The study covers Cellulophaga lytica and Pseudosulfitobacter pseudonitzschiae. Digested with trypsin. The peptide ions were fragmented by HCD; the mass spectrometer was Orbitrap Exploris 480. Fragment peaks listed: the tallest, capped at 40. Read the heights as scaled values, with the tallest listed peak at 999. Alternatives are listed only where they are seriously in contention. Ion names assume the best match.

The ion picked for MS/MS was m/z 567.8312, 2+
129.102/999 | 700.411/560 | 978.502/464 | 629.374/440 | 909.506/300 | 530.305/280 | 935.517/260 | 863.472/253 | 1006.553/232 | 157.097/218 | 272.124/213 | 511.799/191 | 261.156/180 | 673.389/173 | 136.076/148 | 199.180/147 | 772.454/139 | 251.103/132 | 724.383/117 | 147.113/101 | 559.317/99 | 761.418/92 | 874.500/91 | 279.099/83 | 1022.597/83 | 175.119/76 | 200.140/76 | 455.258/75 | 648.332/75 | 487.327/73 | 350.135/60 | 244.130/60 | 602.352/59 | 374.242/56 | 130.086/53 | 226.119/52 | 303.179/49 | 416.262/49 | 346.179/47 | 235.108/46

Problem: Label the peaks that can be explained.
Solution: y1-H2O 129.102, y8 935.517, y9 1006.553, y2 261.156, y6 673.389, immonium Y 136.076, y7 772.454, y1 147.113, parent-NH3++ 559.317, b7 761.418, b8 874.500, b2 200.140, b6 648.332, y4 487.327, y2-NH3 244.130, y5 602.352, y3 374.242, y1-NH3 130.086, b3-NH3 346.179

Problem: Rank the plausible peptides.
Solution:
- KAYVADLLNK: 0.99
Probably mixed in: GVDYAVNLQR (2+, m/z 567.80): b2 157.097, y1 175.119, b3 272.124, y2 303.179, y3 416.262, y4 530.305, y5 629.374, y6 700.411, y7 863.472, y8 978.502